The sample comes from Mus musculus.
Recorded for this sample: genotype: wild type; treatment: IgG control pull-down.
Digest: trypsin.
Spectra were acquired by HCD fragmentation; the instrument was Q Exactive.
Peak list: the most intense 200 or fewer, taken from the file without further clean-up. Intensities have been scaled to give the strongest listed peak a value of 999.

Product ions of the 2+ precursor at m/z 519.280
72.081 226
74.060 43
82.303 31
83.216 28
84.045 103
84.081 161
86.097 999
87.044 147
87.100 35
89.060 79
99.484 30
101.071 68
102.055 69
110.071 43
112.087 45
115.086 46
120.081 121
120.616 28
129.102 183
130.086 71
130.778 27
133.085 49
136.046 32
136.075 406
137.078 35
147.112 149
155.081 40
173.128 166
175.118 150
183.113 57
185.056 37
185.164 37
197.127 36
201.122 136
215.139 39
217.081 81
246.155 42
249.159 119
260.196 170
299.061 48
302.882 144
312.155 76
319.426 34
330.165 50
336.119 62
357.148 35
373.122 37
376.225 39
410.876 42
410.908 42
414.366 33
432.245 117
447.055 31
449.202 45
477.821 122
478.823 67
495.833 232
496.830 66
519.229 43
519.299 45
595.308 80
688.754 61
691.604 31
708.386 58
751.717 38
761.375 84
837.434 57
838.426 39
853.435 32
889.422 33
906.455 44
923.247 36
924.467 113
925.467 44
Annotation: 147.112 [y1 +K] | 260.196 [y2 +L] | 432.245 [y4 +GD] | 595.308 [y5 +Y] | 708.386 [y6 +L] | 837.434 [y7 +Q[Deamidated]] | 924.467 [y8 +S] | 201.122 [b2 +IS] | 330.165 [b3 +Q[Deamidated]] | 129.102 [y1-H2O] | 130.086 [y1-NH3] | 906.455 [y8-H2O] | 183.113 [b2-H2O] | 312.155 [b3-H2O] | 173.128 [a2] | 217.081 [int. SQ[Deamidated]] | 336.119 [int. YGD] | 449.202 [int. LYGD] | 84.081 [imm K-NH3] | 86.097 [imm L/I] | 136.075 [imm Y] | 87.100 [imm L/I 13C] | 137.078 [imm Y 13C] | 925.467 [y8 13C]
Shortlist:
1. ISQ[Deamidated]LYGDLK, 99%
Modified residues: deamidation on Q3
Matched intensity: 52%
Cleavages seen: 7 of 8
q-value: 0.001